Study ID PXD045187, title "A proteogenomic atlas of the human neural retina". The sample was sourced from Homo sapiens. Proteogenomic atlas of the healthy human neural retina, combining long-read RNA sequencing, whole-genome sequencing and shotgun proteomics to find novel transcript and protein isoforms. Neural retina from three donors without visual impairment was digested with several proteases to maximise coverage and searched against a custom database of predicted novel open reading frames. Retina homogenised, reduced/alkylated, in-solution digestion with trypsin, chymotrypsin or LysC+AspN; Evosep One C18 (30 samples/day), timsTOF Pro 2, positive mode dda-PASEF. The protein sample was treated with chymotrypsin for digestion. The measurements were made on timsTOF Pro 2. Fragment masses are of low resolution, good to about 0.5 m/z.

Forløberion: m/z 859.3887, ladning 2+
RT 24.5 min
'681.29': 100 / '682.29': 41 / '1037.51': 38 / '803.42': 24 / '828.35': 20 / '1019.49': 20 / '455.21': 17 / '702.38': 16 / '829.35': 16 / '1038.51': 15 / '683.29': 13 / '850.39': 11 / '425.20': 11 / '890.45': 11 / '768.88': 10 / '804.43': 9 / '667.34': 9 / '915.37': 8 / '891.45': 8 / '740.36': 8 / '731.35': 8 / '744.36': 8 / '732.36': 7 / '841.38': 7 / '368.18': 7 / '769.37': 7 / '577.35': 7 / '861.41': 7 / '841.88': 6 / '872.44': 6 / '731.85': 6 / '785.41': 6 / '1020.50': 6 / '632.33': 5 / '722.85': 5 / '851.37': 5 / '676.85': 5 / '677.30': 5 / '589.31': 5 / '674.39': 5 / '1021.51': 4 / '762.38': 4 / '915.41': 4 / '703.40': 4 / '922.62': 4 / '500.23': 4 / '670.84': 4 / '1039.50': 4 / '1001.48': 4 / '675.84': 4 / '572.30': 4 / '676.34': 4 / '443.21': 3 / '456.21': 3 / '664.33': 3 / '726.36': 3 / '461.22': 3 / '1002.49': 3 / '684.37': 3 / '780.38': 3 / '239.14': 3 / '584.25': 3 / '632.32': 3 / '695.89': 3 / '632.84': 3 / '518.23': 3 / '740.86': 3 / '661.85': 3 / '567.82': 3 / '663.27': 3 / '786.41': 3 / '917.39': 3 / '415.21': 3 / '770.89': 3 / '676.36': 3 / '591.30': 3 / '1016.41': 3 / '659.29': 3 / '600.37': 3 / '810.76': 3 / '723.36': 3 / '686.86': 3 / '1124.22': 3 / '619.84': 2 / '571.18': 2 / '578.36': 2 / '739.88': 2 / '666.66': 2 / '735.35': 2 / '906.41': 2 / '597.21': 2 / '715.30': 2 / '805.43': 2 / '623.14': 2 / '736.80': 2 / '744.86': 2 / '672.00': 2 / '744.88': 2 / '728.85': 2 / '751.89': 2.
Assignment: ETTEKITSFPESEGY
How sure: very strong
Modifications: none
Formula: C75H112N16O30
Monoisotopic mass: 1716.7730 Da
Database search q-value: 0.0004
Species: Homo sapiens
Order not shown by the fragments: E1-E4
Peak assignments: y2 +GY (239.14), y3 +E (368.18), y4 +S (455.21), y5 +E (584.25), y6 +P (681.29), y7 +F (828.35), y8 +S (915.37), y9 +T (1016.41), b4 (461.22), b5 +K (589.31), b6 +I (702.38), b7 +T (803.42), b8 +S (890.45), b9 +F (1037.51), b13++ (740.36), b14++ +G (768.88), y6-H2O (663.27), b4-H2O (443.21), b5-NH3 (572.30), b7-H2O (785.41), b8-H2O (872.44), b9-H2O (1019.49), a6 (674.39), precursor-H2O++ (850.39), y4 13C (456.21), y6 13C (682.29), b6 13C (703.40), b7 13C (804.43), b9 13C (1038.51)